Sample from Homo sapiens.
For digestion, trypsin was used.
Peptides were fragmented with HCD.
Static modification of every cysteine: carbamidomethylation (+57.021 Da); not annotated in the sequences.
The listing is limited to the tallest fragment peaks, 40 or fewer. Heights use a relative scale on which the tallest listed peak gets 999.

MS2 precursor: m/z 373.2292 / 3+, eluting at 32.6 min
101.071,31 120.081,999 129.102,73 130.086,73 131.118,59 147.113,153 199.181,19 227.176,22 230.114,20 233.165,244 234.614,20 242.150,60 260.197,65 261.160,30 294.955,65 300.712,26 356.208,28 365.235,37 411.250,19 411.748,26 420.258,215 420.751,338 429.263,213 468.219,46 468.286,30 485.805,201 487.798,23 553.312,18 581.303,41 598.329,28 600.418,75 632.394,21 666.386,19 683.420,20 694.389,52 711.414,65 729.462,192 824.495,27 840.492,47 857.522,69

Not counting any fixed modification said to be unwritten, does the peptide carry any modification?
No, there is none to report.

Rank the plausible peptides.
FLQEARILK
Reliability: 99%
Other possibilities: -

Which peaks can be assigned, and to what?
101.071 (imm(Q)) | 120.081 (imm(F)) | 129.102 (y1-H2O) | 130.086 (y1-NH3) | 147.113 (y1) | 199.181 (IL-CO internal) | 227.176 (IL internal) | 233.165 (a2) | 242.150 (LQ internal) | 260.197 (y2) | 261.160 (b2) | 300.712 (y5++) | 365.235 (y6++) | 420.258 (y7-H2O++) | 420.751 (y7-NH3++) | 429.263 (y7++) | 485.805 (y8++) | 600.418 (y5) | 729.462 (y6) | 840.492 (y7-NH3) | 857.522 (y7)

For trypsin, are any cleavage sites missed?
1: after R6.

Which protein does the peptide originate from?
Tyrosine-protein kinase Fes/Fps (FES, P07332), residues 604 to 612.

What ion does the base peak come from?
m/z 120.081 is assigned as imm(F), that is, the immonium ion of phenylalanine.

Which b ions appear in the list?
b2.